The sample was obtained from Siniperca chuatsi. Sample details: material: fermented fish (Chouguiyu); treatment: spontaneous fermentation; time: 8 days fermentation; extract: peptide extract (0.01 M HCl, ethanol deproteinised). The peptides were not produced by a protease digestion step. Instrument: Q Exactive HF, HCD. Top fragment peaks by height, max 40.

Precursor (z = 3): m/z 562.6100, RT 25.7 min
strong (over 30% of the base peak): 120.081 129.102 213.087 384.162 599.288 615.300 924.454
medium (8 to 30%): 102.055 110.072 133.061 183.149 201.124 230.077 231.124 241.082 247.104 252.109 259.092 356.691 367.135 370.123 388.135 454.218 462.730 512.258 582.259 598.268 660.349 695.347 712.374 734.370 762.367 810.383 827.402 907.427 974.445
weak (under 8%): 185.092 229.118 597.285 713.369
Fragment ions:
m/z 120.08: immonium F
m/z 213.09: internal PD
m/z 384.16: y3
m/z 924.45: y8
m/z 599.29: y5
m/z 615.30: b5
m/z 462.73: y8²⁺
m/z 762.37: b6
m/z 388.14: internal EEE
m/z 712.37: y6
m/z 827.40: y7
m/z 259.09: internal EE
m/z 454.22: y8-NH3²⁺
m/z 241.08: internal EE-H2O
m/z 974.45: b8
m/z 247.10: y2
m/z 907.43: y8-NH3
m/z 133.06: y1
m/z 370.12: internal EEE-H2O
m/z 734.37: a6
m/z 356.69: y6²⁺
m/z 512.26: y4
m/z 102.06: immonium E
m/z 252.11: internal HN
m/z 598.27: b5-NH3
m/z 201.12: internal LS
m/z 695.35: y6-NH3
m/z 110.07: immonium H
m/z 367.14: y3-NH3
m/z 230.08: y2-NH3
m/z 582.26: y5-NH3
m/z 229.12: internal VE
m/z 597.29: b5-H2O
m/z 185.09: internal PD-CO
Candidate peptides:
1. KVEEEFPDLSKHNN: firm, 99%
Explained intensity: 83% | Observed mass: 1684.808 Da | Residues whose order the peaks leave open: K1-E5